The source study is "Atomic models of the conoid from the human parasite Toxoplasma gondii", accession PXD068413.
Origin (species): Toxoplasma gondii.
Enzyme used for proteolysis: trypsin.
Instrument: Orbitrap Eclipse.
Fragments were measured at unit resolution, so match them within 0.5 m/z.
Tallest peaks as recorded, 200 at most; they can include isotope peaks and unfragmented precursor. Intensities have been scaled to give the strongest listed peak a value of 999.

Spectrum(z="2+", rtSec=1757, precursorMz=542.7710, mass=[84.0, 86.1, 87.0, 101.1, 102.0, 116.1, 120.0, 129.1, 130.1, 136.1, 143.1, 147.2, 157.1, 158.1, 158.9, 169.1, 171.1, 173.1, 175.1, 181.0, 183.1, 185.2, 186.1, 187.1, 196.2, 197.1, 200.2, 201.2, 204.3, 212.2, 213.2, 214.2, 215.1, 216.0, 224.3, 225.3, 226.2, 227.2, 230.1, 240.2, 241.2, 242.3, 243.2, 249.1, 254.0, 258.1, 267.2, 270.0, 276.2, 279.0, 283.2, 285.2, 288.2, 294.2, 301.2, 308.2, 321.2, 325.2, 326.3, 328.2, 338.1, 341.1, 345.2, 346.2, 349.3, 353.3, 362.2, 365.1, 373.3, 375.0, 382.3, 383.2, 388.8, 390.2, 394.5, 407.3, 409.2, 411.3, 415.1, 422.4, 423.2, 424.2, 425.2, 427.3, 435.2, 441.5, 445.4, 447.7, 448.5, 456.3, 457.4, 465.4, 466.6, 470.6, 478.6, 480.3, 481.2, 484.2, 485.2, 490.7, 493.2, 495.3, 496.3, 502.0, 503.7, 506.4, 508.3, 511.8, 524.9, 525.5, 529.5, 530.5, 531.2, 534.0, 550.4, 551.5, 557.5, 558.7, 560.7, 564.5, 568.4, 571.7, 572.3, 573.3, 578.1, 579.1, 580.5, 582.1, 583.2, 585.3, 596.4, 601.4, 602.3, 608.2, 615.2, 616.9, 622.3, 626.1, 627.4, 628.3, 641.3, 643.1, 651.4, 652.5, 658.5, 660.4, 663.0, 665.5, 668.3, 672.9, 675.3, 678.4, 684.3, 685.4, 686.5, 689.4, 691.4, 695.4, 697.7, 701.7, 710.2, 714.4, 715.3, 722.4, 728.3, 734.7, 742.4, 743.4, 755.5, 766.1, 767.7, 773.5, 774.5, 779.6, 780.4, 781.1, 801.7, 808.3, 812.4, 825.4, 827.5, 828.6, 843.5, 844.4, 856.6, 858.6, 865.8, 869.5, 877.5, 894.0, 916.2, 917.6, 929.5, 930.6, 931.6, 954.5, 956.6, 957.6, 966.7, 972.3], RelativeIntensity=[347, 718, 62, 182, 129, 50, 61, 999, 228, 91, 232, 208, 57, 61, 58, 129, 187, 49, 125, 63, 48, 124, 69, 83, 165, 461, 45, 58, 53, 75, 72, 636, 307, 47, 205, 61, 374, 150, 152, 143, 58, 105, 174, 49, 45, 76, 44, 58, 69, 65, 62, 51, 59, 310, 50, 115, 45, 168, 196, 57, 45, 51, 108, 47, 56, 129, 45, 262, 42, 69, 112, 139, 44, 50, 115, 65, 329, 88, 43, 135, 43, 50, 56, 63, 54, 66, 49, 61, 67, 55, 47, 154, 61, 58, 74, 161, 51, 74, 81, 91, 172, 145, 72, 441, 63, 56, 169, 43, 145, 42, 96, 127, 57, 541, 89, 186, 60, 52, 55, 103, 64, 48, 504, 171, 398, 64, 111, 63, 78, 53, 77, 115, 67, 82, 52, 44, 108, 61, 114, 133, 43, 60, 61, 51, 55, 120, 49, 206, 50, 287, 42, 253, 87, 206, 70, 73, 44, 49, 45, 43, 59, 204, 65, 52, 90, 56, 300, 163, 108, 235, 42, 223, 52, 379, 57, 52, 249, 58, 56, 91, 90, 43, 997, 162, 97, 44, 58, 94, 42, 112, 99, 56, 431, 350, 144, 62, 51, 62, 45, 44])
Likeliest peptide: QITGLYDM(ox)K
Assignment confidence: 99%
Modifications: oxidation on M8
Theoretical neutral mass: 1083.5270 Da
Intensity explained: 31%
Backbone bonds with an ion: 8 of 8
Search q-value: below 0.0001
Source protein: Myosin F (TGME49_278870, A0A125YRU2)
Protein positions: 131-139
Organism: Toxoplasma gondii
Residues the ladder does not order: none
Annotated peaks:
imm L/I	86.1
a1	101.1
y1-H2O	129.1
imm Y	136.1
y1	147.2
a2	214.2
b2-H2O	224.3
b2	242.3
y2-H2O	276.2
y2	294.2
b3-H2O	325.2
b3-NH3	326.3
b4-H2O	382.3
y3	409.2
y7++	422.4
prec-H2O++	534.0
y4	572.3
y4 M+1	573.3
y5	685.4
y5 M+1	686.5
y6	742.4
y6 M+1	743.4
y7-H2O	825.4
y7	843.5
y7 M+1	844.4
y8	956.6